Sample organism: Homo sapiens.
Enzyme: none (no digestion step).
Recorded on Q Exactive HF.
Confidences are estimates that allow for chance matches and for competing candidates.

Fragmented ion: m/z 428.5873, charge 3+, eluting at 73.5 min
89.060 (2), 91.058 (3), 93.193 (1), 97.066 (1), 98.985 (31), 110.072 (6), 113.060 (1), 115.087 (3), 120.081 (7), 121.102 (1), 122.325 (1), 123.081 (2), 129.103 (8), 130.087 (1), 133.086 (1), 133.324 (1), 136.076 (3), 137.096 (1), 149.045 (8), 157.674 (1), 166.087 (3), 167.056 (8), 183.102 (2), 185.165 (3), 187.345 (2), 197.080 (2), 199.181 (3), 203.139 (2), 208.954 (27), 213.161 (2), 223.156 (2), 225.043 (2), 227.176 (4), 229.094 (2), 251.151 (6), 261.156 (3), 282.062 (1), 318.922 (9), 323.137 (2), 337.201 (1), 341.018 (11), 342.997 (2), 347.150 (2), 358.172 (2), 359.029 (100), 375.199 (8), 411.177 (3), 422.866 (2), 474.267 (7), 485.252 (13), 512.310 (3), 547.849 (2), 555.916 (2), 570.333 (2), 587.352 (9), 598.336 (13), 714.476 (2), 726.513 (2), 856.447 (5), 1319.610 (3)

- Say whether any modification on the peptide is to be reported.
  None.

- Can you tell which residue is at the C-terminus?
  K, lysine.

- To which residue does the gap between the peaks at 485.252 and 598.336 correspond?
  With a residue mass of 113.084, leucine or isoleucine (L/I) matches the gap of 113.084.

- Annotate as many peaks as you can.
  261.156 -> y2 +NK; 375.199 -> y3 +N; 474.267 -> y4 +V; 587.352 -> y5 +L; 251.151 -> b2 +HL; 485.252 -> b4 +YA; 598.336 -> b5 +L; 129.103 -> y1-H2O; 130.087 -> y1-NH3; 358.172 -> y3-NH3; 223.156 -> a2; 110.072 -> imm. H; 136.076 -> imm. Y

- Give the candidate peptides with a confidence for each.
  1) HLYALVLVNNK (firm, 99%)

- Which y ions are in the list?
  y2, y3, y4 and y5.